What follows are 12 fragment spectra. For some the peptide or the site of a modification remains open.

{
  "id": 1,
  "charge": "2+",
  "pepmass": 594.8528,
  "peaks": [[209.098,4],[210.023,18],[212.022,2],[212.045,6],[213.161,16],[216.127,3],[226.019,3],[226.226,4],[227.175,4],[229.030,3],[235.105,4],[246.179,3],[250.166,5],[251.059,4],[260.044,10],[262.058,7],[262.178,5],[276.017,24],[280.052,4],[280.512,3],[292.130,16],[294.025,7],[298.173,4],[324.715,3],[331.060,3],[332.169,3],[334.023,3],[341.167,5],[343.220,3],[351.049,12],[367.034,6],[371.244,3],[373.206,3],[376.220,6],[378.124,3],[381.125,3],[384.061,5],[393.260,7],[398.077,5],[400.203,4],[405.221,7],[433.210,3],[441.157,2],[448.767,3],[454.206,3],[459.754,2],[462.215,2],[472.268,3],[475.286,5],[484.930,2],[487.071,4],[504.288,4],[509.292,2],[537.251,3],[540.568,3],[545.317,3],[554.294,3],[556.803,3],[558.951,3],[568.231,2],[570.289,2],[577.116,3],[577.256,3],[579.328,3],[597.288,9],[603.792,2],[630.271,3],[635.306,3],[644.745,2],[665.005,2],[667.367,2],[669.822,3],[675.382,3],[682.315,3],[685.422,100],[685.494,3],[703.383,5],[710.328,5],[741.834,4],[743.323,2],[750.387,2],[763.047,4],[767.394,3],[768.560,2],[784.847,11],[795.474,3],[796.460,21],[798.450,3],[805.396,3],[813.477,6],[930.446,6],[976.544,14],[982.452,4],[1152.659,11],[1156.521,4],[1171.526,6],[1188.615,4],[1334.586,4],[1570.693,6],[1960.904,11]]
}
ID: VLYQPLSLQK (very high, 99%)
Identified fragments: {"y4": 475.286, "y6": 685.422, "y6++": 343.220, "y7": 813.477, "y8": 976.544, "y9++": 545.317, "b2": 213.161, "b3": 376.220, "b4": 504.288, "y7-H2O": 795.474, "y7-NH3": 796.460, "int PLS": 298.173}

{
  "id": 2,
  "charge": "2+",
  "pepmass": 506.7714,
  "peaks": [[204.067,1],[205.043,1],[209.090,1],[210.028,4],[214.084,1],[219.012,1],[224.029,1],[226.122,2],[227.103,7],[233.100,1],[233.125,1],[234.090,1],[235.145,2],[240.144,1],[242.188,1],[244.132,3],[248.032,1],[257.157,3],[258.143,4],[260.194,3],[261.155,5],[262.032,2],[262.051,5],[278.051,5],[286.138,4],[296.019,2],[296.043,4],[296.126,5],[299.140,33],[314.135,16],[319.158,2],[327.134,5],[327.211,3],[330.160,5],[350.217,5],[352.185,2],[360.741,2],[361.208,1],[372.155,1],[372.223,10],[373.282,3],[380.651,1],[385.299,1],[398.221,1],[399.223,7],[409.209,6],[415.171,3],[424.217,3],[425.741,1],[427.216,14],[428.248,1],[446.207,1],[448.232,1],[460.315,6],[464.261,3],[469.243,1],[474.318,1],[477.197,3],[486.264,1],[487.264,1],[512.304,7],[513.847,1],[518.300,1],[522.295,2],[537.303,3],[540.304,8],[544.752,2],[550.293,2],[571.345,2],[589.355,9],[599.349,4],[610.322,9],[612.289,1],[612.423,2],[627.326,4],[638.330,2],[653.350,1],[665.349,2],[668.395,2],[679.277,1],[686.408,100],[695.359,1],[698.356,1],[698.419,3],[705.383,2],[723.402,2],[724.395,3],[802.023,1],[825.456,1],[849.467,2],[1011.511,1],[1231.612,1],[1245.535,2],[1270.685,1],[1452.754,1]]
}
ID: YYPESLLK (very high, 99%)
Identified fragments: {"y2": 260.194, "y3": 373.282, "y4": 460.315, "y5": 589.355, "y6": 686.408, "y7": 849.467, "b2": 327.134, "y2-H2O": 242.188, "y5-H2O": 571.345, "y6-H2O": 668.395, "a2": 299.140, "int PE-H2O": 209.090, "int PE": 227.103, "int PES-H2O": 296.126, "int PES": 314.135, "int PESL": 427.216, "int YPES": 477.197, "int PESLL": 540.304}

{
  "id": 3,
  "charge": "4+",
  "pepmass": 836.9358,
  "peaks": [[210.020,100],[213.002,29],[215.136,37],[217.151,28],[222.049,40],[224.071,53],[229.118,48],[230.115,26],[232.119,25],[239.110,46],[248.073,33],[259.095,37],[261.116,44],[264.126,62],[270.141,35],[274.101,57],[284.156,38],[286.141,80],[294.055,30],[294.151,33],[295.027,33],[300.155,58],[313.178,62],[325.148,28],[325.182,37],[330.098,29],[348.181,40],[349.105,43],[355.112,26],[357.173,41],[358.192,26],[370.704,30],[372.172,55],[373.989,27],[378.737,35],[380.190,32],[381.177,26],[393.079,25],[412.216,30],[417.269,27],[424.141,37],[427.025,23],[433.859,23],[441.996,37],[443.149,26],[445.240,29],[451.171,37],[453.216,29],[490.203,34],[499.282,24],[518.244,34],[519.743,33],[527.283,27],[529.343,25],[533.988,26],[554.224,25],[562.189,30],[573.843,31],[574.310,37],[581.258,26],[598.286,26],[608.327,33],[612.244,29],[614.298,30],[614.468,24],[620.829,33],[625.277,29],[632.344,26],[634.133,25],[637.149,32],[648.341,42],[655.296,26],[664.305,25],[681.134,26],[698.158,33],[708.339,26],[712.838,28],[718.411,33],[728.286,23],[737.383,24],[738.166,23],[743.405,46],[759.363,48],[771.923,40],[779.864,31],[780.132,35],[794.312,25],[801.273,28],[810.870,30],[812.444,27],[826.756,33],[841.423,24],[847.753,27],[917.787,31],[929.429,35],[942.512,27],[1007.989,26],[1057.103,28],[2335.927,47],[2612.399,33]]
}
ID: IEGADSNELTSDIVEATFAKDPTLAINLLQR (low, 60%)
Identified fragments: {"y4": 529.343, "y6++": 378.737, "y14+++": 533.988, "y19++": 1057.103, "y20+++": 743.405, "b3": 300.155, "b9": 929.429, "y13-NH3++": 718.411, "y17-NH3++": 942.512, "a2": 215.136}

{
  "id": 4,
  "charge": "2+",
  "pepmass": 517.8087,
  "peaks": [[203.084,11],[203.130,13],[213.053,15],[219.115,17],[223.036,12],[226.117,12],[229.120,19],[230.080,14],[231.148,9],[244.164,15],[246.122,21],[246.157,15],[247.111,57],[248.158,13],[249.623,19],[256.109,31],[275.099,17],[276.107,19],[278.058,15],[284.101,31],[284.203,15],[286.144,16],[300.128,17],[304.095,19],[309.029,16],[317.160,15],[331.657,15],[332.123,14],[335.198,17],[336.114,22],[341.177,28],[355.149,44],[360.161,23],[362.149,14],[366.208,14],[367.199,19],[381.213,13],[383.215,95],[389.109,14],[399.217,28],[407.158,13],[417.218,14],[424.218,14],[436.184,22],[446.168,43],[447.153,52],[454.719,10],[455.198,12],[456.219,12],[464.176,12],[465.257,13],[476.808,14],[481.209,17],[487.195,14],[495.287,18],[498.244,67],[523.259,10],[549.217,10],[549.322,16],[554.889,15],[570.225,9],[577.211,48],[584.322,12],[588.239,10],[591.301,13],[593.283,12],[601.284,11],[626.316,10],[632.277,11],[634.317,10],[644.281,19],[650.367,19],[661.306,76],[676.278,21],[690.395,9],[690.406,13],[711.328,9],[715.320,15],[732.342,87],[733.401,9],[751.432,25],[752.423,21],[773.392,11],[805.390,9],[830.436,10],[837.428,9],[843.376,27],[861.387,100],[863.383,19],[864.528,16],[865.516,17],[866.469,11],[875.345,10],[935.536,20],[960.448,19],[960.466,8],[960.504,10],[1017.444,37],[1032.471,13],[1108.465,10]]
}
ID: VALTTTLTSK (high, 90%)
Identified fragments: {"y3": 335.198, "y5": 549.322, "y6": 650.367, "y9": 935.536, "y7-H2O": 733.401}

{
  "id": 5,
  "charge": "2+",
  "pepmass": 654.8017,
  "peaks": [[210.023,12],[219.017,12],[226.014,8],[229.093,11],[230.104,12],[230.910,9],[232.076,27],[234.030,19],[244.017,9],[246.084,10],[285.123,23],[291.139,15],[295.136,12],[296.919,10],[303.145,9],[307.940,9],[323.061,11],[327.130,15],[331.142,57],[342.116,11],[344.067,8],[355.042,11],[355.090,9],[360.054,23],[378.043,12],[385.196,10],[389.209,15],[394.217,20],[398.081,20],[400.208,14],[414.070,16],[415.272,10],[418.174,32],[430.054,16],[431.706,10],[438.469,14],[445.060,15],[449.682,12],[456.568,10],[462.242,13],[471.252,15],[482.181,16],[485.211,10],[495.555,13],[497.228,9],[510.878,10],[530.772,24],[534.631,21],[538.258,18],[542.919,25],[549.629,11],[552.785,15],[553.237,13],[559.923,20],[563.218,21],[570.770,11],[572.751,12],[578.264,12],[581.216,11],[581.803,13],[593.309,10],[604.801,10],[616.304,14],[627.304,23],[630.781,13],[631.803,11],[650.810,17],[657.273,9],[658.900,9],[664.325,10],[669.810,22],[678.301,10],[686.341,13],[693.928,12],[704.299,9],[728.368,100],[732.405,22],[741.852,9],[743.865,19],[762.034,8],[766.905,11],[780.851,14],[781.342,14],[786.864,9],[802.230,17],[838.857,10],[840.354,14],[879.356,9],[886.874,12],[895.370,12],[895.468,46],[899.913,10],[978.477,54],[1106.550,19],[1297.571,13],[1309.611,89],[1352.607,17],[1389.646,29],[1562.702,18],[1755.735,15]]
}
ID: C(cam)AVSYPGNPTSR (high, 90%)
Identified fragments: {"y7": 728.368, "y9": 978.477, "b2": 232.076, "b3": 331.142, "b4": 418.174, "b6": 678.301, "b5-H2O": 563.218, "a3": 303.145}

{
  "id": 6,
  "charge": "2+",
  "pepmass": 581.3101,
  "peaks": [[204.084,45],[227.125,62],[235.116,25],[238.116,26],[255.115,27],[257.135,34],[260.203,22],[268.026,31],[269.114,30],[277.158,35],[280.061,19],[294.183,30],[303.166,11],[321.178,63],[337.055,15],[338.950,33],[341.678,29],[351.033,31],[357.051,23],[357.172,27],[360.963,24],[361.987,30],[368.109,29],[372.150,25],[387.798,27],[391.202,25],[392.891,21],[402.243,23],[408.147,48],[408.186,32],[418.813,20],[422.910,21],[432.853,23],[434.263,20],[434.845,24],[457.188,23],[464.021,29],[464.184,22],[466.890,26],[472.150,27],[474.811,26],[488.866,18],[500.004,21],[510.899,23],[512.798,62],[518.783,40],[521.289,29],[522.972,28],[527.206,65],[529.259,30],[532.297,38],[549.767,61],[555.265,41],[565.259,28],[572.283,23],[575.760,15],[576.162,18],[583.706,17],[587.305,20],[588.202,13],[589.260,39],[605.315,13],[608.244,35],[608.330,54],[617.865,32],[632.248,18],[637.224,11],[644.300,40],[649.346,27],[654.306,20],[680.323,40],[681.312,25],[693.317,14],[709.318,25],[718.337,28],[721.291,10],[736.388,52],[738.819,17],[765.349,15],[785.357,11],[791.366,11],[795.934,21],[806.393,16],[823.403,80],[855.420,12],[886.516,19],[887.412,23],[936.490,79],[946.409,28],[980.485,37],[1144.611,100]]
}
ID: QPISQSSISSK (high, 90%)
Identified fragments: {"y3": 321.178, "y4": 434.263, "y5": 521.289, "y6": 608.330, "y7": 736.388, "y8": 823.403, "y9": 936.490, "y3-H2O": 303.166, "y8-NH3": 806.393}

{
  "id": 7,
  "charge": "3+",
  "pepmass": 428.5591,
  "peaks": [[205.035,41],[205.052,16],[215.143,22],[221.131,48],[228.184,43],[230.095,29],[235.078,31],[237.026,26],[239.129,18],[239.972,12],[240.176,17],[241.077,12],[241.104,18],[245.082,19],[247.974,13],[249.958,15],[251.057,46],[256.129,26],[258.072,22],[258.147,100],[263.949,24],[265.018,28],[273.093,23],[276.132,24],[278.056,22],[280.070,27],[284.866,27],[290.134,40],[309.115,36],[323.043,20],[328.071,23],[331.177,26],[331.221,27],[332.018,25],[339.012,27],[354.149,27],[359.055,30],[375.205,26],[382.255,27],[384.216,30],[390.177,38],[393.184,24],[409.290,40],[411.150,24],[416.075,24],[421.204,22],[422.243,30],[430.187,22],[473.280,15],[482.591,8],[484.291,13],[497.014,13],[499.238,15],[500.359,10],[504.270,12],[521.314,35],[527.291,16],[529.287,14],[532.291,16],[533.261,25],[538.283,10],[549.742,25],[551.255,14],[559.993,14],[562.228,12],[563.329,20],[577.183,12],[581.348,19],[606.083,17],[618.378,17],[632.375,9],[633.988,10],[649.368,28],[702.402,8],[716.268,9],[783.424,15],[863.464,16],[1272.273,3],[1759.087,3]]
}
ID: SGLYDVQVFQK (high, 90%)
Identified fragments: {"y3": 422.243, "y4": 521.314, "y5": 649.368, "y7": 863.464, "b3": 258.147, "b4": 421.204}

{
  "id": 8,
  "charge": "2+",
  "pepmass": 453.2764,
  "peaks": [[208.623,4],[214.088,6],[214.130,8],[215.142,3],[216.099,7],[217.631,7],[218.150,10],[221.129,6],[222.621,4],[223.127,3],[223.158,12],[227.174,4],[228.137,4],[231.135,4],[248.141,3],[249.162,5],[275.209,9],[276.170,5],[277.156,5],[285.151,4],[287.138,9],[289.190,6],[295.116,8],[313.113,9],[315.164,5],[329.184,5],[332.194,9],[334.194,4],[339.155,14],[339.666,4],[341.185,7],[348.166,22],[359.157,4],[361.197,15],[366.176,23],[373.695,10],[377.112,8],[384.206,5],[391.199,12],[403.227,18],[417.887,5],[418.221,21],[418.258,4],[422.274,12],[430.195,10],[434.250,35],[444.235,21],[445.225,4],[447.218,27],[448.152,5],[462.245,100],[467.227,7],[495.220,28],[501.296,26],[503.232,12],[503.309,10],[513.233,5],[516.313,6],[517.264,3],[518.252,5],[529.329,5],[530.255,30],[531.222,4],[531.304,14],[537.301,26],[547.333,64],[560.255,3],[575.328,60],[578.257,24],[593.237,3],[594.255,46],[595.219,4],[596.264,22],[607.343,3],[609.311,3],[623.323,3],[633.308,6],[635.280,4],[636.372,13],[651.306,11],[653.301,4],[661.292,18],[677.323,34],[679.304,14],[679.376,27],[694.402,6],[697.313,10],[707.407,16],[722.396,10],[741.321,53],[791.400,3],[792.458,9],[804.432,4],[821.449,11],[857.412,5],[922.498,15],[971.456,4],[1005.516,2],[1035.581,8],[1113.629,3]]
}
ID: LLYINAAK (high, 85%)
Identified fragments: {"y2": 218.150, "y3": 289.190, "y4": 403.227, "y5": 516.313, "y6": 679.376, "y7": 792.458, "b2": 227.174}

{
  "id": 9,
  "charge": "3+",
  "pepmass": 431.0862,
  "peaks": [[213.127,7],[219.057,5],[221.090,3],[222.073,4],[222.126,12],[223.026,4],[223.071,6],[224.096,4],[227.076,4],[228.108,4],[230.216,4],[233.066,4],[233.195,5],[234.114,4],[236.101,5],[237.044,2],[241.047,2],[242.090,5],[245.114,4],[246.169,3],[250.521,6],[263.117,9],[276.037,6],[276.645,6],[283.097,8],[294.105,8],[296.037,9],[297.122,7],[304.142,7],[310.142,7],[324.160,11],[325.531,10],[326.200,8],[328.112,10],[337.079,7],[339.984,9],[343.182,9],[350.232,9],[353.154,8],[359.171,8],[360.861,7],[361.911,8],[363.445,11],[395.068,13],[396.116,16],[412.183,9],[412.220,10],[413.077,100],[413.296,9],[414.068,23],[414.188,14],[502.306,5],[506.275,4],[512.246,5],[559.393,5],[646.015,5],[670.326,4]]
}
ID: not identified

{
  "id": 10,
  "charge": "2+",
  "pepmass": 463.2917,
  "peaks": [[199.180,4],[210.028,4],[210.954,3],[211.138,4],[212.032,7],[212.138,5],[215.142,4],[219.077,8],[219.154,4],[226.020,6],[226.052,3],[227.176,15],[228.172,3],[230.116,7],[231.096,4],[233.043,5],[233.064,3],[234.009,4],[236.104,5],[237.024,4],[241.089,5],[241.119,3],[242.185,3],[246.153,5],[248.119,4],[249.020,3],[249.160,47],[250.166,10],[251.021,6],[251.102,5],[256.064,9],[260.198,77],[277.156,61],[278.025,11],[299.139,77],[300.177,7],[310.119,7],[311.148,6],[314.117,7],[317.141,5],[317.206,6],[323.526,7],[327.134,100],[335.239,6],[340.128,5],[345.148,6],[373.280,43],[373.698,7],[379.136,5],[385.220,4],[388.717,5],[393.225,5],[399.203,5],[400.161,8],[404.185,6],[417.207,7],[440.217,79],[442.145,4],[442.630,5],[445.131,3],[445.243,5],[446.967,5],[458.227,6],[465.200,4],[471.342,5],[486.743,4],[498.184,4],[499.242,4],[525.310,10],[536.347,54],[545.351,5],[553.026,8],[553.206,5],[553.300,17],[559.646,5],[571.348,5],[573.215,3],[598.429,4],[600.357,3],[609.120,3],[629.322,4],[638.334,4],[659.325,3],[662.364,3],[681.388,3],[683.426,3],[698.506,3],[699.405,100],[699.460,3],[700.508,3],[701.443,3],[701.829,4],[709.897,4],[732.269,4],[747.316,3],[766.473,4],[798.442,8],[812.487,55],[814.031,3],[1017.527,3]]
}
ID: ILYYILK (low, 55%); else LLYYLLK (very low, 25%)
Identified fragments (best match): {"y2": 260.198, "y3": 373.280, "y4": 536.347, "y5": 699.405, "y6": 812.487, "b2": 227.176, "b4": 553.300, "y2-H2O": 242.185, "a2": 199.180, "int LYY": 440.217}

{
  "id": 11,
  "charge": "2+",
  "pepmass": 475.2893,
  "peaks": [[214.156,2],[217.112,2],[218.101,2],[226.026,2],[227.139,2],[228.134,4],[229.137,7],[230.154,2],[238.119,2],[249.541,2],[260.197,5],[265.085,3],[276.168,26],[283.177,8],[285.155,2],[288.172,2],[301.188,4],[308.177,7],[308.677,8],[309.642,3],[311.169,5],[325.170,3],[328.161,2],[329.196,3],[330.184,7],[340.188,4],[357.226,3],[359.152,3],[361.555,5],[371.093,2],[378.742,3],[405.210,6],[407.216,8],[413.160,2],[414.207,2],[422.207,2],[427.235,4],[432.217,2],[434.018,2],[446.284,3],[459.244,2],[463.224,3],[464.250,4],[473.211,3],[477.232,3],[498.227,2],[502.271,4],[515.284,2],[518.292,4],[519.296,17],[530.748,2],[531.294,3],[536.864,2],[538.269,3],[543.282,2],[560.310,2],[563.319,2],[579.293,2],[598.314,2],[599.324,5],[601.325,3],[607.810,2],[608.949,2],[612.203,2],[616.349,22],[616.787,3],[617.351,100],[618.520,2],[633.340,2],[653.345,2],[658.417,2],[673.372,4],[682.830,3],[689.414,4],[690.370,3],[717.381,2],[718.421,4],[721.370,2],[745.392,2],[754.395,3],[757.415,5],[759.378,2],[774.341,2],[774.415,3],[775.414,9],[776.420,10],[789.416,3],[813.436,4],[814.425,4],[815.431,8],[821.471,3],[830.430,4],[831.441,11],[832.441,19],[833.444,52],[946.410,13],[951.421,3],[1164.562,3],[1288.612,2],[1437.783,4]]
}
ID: unassigned

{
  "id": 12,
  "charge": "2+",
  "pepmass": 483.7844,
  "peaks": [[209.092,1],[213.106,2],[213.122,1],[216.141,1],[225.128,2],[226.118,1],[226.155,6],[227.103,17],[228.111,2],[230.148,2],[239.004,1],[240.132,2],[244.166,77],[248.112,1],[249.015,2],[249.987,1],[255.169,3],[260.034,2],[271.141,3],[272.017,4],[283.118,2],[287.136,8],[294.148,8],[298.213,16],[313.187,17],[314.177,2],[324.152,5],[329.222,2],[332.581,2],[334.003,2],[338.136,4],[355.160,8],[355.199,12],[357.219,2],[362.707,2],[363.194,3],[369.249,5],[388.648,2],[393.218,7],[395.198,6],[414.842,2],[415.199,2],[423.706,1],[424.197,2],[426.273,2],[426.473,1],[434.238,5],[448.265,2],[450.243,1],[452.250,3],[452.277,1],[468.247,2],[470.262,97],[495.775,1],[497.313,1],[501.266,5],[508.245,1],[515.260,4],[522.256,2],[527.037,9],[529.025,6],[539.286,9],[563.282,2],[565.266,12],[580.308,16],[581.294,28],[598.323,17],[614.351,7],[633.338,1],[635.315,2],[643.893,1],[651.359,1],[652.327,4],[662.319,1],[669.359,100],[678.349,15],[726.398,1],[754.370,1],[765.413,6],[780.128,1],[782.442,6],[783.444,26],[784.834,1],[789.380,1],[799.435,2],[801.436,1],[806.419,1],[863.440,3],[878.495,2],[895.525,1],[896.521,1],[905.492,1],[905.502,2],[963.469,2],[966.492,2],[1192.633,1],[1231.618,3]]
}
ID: ALLAQPEPK (high, 95%)
Identified fragments: {"y2": 244.166, "y4": 470.262, "y5": 598.323, "y6": 669.359, "y7": 782.442, "y8": 895.525, "y8++": 448.265, "b3": 298.213, "b4": 369.249, "b5": 497.313, "y2-H2O": 226.155, "y3-H2O": 355.199, "y4-H2O": 452.250, "y5-H2O": 580.308, "y5-NH3": 581.294, "y6-NH3": 652.327, "y7-NH3": 765.413, "y8-NH3": 878.495, "int PE-H2O": 209.092, "int QP": 226.118, "int PE": 227.103, "int LAQ": 313.187, "int QPE": 355.160, "int LLAQ": 426.273, "y8 13C": 896.521}

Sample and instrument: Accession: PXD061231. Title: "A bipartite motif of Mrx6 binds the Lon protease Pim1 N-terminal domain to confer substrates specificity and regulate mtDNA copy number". The sample comes from Saccharomyces cerevisiae. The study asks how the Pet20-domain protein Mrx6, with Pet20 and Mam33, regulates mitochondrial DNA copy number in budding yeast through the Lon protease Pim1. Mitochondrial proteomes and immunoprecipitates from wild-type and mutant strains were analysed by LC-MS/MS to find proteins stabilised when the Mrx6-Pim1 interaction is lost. Protease: trypsin. The peptides were measured on impact II. Peaks come from MaxQuant's processed lists, in which most multiply charged fragments are given as 1+.